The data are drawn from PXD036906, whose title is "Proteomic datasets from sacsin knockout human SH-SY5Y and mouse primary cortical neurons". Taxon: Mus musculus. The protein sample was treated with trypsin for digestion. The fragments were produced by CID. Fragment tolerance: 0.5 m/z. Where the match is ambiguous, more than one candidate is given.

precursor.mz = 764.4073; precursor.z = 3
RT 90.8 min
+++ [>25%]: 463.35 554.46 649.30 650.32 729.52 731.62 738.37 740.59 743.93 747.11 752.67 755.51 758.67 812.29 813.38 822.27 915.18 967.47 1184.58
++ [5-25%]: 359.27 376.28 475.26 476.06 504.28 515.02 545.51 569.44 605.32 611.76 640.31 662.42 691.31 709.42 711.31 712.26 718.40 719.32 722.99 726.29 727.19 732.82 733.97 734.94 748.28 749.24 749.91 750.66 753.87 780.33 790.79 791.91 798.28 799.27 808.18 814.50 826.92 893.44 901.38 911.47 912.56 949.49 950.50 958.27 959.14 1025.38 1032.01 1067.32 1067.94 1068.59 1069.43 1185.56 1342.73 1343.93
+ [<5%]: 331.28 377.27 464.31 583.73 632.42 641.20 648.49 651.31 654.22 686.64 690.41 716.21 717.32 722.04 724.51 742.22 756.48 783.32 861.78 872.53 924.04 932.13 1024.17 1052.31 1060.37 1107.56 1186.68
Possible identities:
  (tmt)-EPIAASLGTDGTHYWSK(tmt) | firm
Modified residues: a TMT 6/10/11-plex tag on the N-terminus and a TMT 6/10/11-plex tag on K17; Elemental formula: C98[13C]8H161N23[15N]2O31; Precursor mass error: +0.1 ppm; Intensity explained: 59%; Cleavages seen: 13 of 16; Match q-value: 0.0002
Fragment ions: 331.28 is a1, 359.27 is b1 or y1-NH3, 376.28 is y1, 377.27 is y1 M+1, 463.35 is y2, 464.31 is y2 M+1, 475.26 is y5^2+, 554.46 is y7^2+, 569.44 is b3, 611.76 is y8^2+, 640.31 is b4, 649.30 is y3, 650.32 is y3 M+1, 662.42 is y9^2+, 691.31 is y10^2+, 711.31 is b5, 731.62 is b13-H2O^2+, 740.59 is b13^2+, 758.67 is precursor-H2O^3+, 780.33 is b6-H2O, 812.29 is y4, 813.38 is y4 M+1, 822.27 is b14^2+, 893.44 is b7-H2O, 911.47 is b7, 915.18 is b15^2+, 949.49 is y5, 950.50 is y5 M+1, 958.27 is b16^2+ or y16-H2O^2+, 967.47 is y16^2+, 1107.56 is y7, 1184.58 is b10, 1185.56 is b10 M+1, 1342.73 is b12